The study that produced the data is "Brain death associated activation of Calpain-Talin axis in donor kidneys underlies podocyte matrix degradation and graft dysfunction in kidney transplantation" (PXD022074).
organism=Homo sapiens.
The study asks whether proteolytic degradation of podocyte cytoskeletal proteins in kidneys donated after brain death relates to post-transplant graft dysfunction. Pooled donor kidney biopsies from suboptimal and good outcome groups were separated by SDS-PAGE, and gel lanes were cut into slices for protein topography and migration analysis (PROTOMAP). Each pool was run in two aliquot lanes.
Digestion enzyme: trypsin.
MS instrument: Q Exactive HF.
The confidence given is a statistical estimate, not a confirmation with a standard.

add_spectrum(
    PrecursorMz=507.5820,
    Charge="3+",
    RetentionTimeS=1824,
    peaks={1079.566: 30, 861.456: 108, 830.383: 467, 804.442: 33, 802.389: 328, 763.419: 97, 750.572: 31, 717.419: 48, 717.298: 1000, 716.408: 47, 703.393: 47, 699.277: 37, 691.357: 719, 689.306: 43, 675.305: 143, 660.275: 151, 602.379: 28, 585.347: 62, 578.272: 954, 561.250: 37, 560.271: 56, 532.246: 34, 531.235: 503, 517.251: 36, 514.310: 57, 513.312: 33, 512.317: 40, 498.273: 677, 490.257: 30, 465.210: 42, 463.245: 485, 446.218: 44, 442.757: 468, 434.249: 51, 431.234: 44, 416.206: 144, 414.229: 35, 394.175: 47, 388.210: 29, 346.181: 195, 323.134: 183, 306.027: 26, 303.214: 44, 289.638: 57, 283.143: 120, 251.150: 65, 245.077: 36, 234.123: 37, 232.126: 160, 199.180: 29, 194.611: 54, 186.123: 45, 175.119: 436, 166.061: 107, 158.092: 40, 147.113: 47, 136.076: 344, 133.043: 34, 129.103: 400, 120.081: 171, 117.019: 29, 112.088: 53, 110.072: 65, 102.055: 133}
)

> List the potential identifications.
RC[Carbamidomethyl]VDEGLLDC[Carbamidomethyl]KR (firm)

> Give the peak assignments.
| m/z | ion |
|---|---|
| 102.055 | Imm-E |
| 112.088 | Imm-R-NH3 |
| 133.043 | Imm-C(cam) |
| 158.092 | y1-NH3 |
| 175.119 | y1 |
| 232.126 | y3++ |
| 245.077 | internal DE |
| 289.638 | y4++ |
| 303.214 | y2 |
| 346.181 | y5++ |
| 388.210 | a3 |
| 416.206 | b3 |
| 431.234 | y7++ |
| 446.218 | y3-NH3 |
| 463.245 | y3 |
| 531.235 | b4 |
| 561.250 | y4-NH3 |
| 578.272 | y4 |
| 660.275 | b5 |
| 689.306 | a6 |
| 691.357 | y5 |
| 717.298 | b6 |
| 802.389 | a7 |
| 804.442 | y6 |
| 830.383 | b7 |
| 861.456 | y7 |